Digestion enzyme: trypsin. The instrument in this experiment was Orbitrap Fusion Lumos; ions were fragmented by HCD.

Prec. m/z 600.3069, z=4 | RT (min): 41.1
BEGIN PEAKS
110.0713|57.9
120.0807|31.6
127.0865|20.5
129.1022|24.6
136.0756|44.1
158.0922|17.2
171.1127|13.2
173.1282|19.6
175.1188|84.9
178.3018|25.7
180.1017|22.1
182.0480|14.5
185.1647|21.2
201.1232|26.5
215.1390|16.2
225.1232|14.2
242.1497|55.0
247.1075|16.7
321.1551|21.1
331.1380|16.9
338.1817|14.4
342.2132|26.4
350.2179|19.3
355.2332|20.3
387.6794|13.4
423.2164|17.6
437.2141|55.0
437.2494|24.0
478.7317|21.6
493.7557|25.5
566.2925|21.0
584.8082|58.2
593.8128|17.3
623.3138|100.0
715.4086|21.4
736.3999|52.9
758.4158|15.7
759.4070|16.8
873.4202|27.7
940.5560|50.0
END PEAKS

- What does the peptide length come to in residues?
  The peptide is 21 residues long.

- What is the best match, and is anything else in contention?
  VLHEAEGHIVTVETM(ox)LGEVYR
Probability correct: 99%
Alternatives: none

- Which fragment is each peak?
  110.0713	imm H
136.0756	imm Y
158.0922	y1-17
171.1127	int LG
173.1282	int VT-28
175.1188	y1
185.1647	a2
201.1232	int VT
321.1551	y2-17
338.1817	y2
350.2179	b3
437.2141	b8^2
437.2494	y3
493.7557	b9^2
566.2925	y4
584.8082	b11-18^2
593.8128	b11^2
623.3138	y5
736.3999	y6
873.4202	b8

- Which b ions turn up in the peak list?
  b3, b8, b9 and b11.

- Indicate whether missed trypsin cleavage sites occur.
  None were missed.

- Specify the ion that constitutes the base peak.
  m/z 623.3138 corresponds to y5, i.e. the last 5 residues (GEVYR), charge 1+.

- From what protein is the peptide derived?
  Small nuclear ribonucleoprotein Sm D3 (O3P69_000141, A0AAW0UZ48), residues 70 to 90.